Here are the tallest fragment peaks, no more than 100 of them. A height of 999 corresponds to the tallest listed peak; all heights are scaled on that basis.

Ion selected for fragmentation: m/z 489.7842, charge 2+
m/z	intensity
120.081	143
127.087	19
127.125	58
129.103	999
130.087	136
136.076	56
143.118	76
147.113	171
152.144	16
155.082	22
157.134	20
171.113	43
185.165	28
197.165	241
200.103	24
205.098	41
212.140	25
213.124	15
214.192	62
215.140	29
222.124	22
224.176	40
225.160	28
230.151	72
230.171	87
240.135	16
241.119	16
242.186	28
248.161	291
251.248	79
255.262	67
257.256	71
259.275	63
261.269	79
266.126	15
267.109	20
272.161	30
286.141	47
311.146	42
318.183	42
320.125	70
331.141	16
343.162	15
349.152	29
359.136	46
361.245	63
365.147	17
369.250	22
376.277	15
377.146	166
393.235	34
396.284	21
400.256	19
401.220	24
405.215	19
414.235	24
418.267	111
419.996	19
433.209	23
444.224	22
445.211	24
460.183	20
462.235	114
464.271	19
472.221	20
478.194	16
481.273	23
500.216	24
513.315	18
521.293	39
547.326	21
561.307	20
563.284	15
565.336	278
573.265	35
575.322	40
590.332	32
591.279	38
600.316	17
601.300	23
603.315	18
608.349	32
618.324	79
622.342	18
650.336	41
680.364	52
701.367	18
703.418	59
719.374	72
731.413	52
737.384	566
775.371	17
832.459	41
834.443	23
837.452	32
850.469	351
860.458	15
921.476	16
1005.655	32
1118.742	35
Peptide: KIGDFGLTK, probability 0.99
Modifications: none; Elemental formula: C45H75N11O13; Monoisotopic mass: 977.5546 Da; Error: -0.7 ppm; Bonds covered: 8 of 8; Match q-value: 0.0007; Neutral mass: 977.554 Da
Labelled peaks:
m/z 147.113: y1
m/z 248.161: y2
m/z 361.245: y3
m/z 418.267: y4
m/z 565.336: y5
m/z 680.364: y6
m/z 737.384: y7
m/z 850.469: y8
m/z 242.186: b2
m/z 414.235: b4
m/z 561.307: b5
m/z 618.324: b6
m/z 731.413: b7
m/z 832.459: b8
m/z 129.103: y1-H2O
m/z 130.087: y1-NH3
m/z 230.151: y2-H2O
m/z 400.256: y4-H2O
m/z 547.326: y5-H2O
m/z 719.374: y7-H2O
m/z 224.176: b2-H2O
m/z 225.160: b2-NH3
m/z 600.316: b6-H2O
m/z 601.300: b6-NH3
m/z 214.192: a2
m/z 590.332: a6
m/z 703.418: a7
m/z 481.273: precursor-NH3²⁺
m/z 143.118: int IG-CO
m/z 171.113: int IG
m/z 205.098: int FG
m/z 215.140: int LT
m/z 272.161: int GLT
m/z 286.141: int IGD
m/z 318.183: int FGL
m/z 320.125: int GDF
m/z 377.146: int GDFG
m/z 433.209: int IGDF
m/z 120.081: immonium F

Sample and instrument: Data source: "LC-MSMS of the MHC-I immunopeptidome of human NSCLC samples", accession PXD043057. The sample was taken from Homo sapiens. Conditions of this sample: material: lung tumor tissue; clinical group: non-small cell lung carcinoma; extract: MHC class I immunoprecipitation (W6/32), eluted peptides. Prep note: protease digestion skipped. Recorded on orbitrap.